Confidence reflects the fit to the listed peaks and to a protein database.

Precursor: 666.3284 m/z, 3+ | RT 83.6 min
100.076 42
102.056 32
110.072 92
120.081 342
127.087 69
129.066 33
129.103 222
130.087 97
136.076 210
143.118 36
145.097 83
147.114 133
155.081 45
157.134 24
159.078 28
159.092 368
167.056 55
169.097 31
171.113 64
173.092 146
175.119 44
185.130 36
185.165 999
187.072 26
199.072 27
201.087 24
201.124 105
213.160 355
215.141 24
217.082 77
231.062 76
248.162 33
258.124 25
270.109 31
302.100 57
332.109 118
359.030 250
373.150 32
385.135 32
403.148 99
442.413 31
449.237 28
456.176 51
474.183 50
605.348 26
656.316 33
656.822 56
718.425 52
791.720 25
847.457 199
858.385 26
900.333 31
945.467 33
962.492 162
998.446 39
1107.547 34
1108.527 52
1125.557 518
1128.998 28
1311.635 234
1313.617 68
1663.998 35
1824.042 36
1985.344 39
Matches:
1) LVATDDAWYDELRNSTK	very strong, 99%
PTMs: none | Molecular formula: C87H133N23O31 | Calculated mass: 1995.9538 Da | Error: +4.8 ppm | Matched intensity: 73% | Bonds covered: 9 of 16 | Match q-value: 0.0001
Marked peaks:
a2 185.165
y9 1125.557
y3-H2O^2 159.092
b2 213.160
y10 1311.635
y1-H2O 129.103
immonium Y 136.076
y7 847.457
y8 962.492
AT internal 173.092
y1 147.114
TDD internal 332.109
ATDD internal 403.148
y1-NH3 130.087
AT-CO internal 145.097
TD internal 217.082
DD internal 231.062
VA internal 171.113
DDA internal 302.100
y6 718.425
y9-NH3 1108.527
AT-H2O internal 155.081
VA-CO internal 143.118
y9-H2O 1107.547
y2 248.162
y8-NH3 945.467
y10^2 656.316
DAW internal 373.150
immonium E 102.056
DA-CO internal 159.078
y4 449.237
TD-H2O internal 199.072
DA internal 187.072
AW internal 258.124

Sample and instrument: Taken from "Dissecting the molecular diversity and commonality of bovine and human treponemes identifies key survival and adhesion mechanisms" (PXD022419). Proteins were digested with trypsin. These spectra were measured on Q Exactive.